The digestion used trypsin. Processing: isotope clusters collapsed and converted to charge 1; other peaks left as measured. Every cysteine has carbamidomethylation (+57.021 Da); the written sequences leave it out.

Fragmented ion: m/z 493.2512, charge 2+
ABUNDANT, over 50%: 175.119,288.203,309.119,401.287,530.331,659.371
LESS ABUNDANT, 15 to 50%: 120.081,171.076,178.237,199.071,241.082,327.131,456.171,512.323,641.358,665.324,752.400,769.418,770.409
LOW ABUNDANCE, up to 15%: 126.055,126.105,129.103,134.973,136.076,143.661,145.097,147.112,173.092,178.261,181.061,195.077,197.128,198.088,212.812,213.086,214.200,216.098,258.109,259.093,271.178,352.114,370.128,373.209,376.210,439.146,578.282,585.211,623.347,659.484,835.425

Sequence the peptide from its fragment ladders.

The neutral mass is 984.488 Da for the 2+ precursor at m/z 493.2512.

y ladder, read from the C-terminal end, beginning with water plus a proton (19.018):
y1 175.119: +156.101 = R
y2 288.203: +113.084 = L/I
y3 401.287: +113.084 = L/I
y4 530.331: +129.044 = E
y5 659.371: +129.040 = E
From the last y ion up to MH+: 326.12 = perhaps Y + Y

Starting from a proton (1.007), the b series reads from the N-terminus:
b? 199.071: +198.064 = a gap of unknown composition
b? 327.131: +128.060 = Q
b? 456.171: +129.040 = E
b? 585.211: +129.040 = E
MH+ less water exceeds the last b ion by 382.27, corresponding to a gap of unknown composition

Putting the steps together: {198.064}QEELLR. This is not a full sequence. Read L as L or I.

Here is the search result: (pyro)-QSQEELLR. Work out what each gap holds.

198.064 Da is (pyro)-QS, whose residues add up to 198.064.
The peptide's calculated mass is 984.488 Da.

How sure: 99%
Interpreted peaks: y1 = 175.119, y2 = 288.203, y3 = 401.287, y4 = 530.331, y5 = 659.371, b2 = 199.071, b3 = 327.131, b4 = 456.171, b5 = 585.211, y2-NH3 = 271.178, y4-H2O = 512.323, y5-H2O = 641.358, y6-H2O = 769.418, y6-NH3 = 770.409, b2-H2O = 181.061, b3-H2O = 309.119, b4-NH3 = 439.146, a2 = 171.076, internal SQ-H2O = 198.088, internal SQ = 216.098, internal EE-H2O = 241.082, internal QE = 258.109, internal EE = 259.093